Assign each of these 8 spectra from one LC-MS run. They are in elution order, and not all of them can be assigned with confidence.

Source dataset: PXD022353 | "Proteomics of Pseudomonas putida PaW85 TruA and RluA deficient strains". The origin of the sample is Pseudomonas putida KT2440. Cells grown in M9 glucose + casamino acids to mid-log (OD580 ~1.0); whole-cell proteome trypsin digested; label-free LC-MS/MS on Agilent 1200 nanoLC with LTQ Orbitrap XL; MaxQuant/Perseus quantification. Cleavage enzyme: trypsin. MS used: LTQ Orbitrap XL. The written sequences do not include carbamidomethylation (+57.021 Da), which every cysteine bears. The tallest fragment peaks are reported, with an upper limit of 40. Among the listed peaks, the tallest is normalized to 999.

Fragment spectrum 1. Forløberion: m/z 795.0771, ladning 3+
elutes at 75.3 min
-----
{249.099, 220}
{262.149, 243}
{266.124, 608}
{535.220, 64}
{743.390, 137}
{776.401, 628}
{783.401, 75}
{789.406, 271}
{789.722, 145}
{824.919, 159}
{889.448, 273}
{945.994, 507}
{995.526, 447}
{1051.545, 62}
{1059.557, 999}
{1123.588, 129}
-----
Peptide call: HQQVIETGGLHVIASERHESR
Confidence: fairly high, 90%
Mods: none; Theoretical neutral mass: 2382.2153 Da; Precursor mass error: -2.4 ppm; Species: Pseudomonas putida; Neutral mass: 2382.209 Da
Explained peaks: 249.10 b2-NH3, 262.15 y2, 266.12 b2, 789.41 prec-NH3+++, 824.92 y15++, 889.45 y16++, 945.99 y17++, 995.53 y18++, 1059.56 y19++, 1123.59 y20++

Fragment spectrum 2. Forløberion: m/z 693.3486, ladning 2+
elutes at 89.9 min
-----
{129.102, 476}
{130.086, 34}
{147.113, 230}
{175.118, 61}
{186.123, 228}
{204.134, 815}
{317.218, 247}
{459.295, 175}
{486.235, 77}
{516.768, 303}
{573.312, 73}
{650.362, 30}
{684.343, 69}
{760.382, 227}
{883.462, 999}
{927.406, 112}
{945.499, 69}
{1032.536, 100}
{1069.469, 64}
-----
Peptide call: (-17.03)-QEISGKDADAALGK
Confidence: high, 99%
Mods: cyclisation to pyroglutamate on the N-terminus; Theoretical neutral mass: 1384.6834 Da; Precursor mass error: -0.6 ppm; Species: Pseudomonas putida; Neutral mass: 1384.683 Da
Explained peaks: 129.10 y1-H2O, 130.09 y1-NH3, 147.11 y1, 186.12 y2-H2O, 204.13 y2, 317.22 y3, 459.30 y5, 516.77 y11++, 573.31 y12++, 684.34 prec-H2O++, 760.38 y8, 927.41 b9, 945.50 y10, 1032.54 y11

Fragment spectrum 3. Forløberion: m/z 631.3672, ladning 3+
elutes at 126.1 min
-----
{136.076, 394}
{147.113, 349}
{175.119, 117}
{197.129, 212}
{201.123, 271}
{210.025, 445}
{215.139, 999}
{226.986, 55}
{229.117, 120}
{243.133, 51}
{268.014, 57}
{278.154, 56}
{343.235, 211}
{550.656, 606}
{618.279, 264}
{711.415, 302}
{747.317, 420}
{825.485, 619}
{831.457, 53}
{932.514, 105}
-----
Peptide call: EIPENIKQDLQIKPVK
Confidence: low, 60%
Other candidates: something else (low, 40%)
Neutral mass: 1891.080 Da
Explained peaks: 147.11 y1, 215.14 a2, 243.13 b2, 343.24 y3, 550.66 y14+++, 825.49 y14++

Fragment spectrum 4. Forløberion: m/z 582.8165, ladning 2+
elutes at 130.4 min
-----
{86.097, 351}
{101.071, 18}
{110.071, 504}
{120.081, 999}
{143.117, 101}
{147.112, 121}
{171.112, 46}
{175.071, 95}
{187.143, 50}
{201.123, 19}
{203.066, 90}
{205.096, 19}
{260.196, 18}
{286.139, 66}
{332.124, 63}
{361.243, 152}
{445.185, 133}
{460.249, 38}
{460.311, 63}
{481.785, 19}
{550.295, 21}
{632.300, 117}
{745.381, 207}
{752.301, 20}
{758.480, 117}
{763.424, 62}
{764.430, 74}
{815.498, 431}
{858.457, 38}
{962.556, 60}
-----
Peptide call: DSFGGQIVTIK
Confidence: high, 99%
Mods: none; Theoretical neutral mass: 1163.6186 Da; Precursor mass error: -0.2 ppm; Species: Pseudomonas putida; Neutral mass: 1163.618 Da
Explained peaks: 86.10 L/I immonium, 101.07 Q immonium, 120.08 F immonium, 147.11 y1, 175.07 a2, 201.12 int. VT, 203.07 b2, 205.10 int. FG, 260.20 y2, 332.12 b3-H2O, 361.24 y3, 460.31 y4, 481.79 y9++, 758.48 y7, 815.50 y8, 962.56 y9

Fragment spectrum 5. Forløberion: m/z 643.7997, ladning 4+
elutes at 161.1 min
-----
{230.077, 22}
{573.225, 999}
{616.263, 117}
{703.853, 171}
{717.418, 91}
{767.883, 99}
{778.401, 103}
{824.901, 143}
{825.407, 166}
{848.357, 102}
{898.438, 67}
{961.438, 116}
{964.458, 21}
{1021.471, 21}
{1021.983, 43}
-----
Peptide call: TSDNLDMFNGAPDRYDWKLEGK
Confidence: low, 60%
Other candidates: something else (low, 40%)
Neutral mass: 2571.170 Da
Explained peaks: 703.85 y11++, 767.88 y13++, 824.90 y14++, 825.41 y14++ iso1, 898.44 y15++, 1021.47 y17++

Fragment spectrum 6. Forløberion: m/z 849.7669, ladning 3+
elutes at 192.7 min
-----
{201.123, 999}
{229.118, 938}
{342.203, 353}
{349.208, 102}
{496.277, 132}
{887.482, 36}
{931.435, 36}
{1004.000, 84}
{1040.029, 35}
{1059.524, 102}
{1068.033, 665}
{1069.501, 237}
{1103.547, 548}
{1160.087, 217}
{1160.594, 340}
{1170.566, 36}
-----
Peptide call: DILAGALRLPNDQTGDCQLFTTK
Confidence: fairly high, 90%
Mods: only the fixed ones; Theoretical neutral mass: 2546.2799 Da; Precursor mass error: -0.4 ppm; Species: Pseudomonas putida; Neutral mass: 2546.279 Da
Explained peaks: 201.12 a2, 229.12 b2, 342.20 b3, 349.21 y3, 496.28 y4, 1004.00 y17++, 1059.52 y19-NH3++, 1068.03 y19++, 1069.50 y9, 1103.55 y20++, 1160.09 y21++, 1160.59 y21++ iso1

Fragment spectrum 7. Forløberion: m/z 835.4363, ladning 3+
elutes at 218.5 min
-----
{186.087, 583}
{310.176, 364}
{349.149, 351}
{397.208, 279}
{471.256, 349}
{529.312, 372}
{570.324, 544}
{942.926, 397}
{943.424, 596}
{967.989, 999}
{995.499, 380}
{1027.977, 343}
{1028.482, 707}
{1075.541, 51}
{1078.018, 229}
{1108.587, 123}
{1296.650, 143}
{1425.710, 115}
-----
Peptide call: LNKDVPIADIEGMISQHNPWVK
Confidence: low, 45%
Other candidates: LNKDVPLADIEGMISQHNPWVK (low, 45%)
Neutral mass: 2503.287 Da
Explained peaks (first sequence): 397.21 int. PIAD, 471.26 b4, 529.31 y4, 570.32 b5, 967.99 y17++, 995.50 y8, 1108.59 y9, 1296.65 y11

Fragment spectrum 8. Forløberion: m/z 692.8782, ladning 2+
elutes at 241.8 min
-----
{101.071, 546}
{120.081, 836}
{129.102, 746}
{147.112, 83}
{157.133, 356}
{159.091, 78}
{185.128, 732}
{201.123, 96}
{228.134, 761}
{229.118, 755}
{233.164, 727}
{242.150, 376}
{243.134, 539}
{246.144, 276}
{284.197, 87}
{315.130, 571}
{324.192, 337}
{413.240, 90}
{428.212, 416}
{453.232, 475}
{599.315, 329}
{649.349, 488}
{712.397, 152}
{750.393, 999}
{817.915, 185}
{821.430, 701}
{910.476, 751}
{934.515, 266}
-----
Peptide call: ALVEWIGEQLQV
Confidence: high, 99%
Mods: none; Theoretical neutral mass: 1383.7398 Da; Precursor mass error: +1.5 ppm; Species: Pseudomonas putida; Neutral mass: 1383.742 Da
Explained peaks: 101.07 Q immonium, 157.13 a2, 159.09 W immonium, 185.13 b2, 228.13 y2-H2O, 229.12 y2-NH3, 246.14 y2, 284.20 b3, 315.13 int. GEQ, 413.24 b4, 428.21 int. IGEQ, 599.32 b5, 712.40 b6